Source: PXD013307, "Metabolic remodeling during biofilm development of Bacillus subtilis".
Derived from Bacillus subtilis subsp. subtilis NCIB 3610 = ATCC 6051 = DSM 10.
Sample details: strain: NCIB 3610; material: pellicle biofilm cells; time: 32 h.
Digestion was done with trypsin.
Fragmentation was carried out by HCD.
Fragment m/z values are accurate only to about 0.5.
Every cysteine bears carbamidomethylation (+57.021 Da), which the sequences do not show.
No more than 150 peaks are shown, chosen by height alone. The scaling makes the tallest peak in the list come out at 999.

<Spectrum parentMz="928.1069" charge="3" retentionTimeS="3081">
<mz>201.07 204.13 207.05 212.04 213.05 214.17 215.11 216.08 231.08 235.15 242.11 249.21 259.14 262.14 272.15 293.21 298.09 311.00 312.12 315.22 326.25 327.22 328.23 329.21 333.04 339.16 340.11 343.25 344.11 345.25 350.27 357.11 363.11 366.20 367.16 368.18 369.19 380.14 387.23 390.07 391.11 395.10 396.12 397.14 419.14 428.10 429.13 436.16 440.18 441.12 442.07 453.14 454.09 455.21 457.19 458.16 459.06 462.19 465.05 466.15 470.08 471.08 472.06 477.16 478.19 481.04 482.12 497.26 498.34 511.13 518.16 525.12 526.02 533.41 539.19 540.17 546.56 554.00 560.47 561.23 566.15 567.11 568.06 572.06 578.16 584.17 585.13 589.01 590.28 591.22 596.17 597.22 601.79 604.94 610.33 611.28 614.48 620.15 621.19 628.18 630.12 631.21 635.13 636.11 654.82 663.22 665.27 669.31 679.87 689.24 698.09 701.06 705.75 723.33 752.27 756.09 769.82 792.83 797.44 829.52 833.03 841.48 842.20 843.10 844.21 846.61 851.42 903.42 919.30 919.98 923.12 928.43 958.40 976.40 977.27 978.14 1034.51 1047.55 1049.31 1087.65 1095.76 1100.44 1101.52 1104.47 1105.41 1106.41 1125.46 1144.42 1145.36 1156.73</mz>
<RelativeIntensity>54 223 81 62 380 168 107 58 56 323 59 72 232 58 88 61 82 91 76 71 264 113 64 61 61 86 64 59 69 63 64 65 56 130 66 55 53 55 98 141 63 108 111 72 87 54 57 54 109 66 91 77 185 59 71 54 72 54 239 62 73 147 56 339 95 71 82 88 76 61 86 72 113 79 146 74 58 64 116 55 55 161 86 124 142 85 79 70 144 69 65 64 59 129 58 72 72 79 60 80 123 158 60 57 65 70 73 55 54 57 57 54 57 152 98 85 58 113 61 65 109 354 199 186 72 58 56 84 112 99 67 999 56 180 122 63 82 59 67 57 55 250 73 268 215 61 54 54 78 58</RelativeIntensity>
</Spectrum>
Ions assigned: y2 +GK 204.13 | y3 +E 333.04 | y4 +G 390.07 | y5 +S 477.16 | y6 +I 590.28 | y7 +V 689.24 | y10 +GTE 976.40 | y12 +GA 1104.47 | y16++ 792.83 | y17++ +P 841.48 | y21++ 1034.51 | y22++ +M 1100.44 | y23++ +I 1156.73 | y25+++ +PD 842.20 | b3 +SGN 259.14 | b5 +PD 471.08 | b6 +I 584.17 | b5-H2O 453.14 | b5-NH3 454.09 | b6-H2O 566.15 | a3 231.08 | b5-NH3 isotope 455.21 | b5 isotope 472.06 | y5 isotope 478.19 | y6 isotope 591.22 | y10 isotope 977.27 | y12 isotope 1105.41
Best match: SGNPDIMDGVDPHMVIGAGTEVISGEGK
Match confidence: firm, 99%
PTMs: none | Chemical formula: C116H188N32O43S2 | Calculated monoisotopic mass: 2781.2949 Da | Intensity explained: 26% | Bond coverage: 14 of 27 | Species: Bacillus subtilis | Neutral mass: 2781.299 Da | Residues whose order the peaks leave open: S1-N3, P4-D5, D8-D11, H13-I16, G17-A18, G19-E21, G27-K28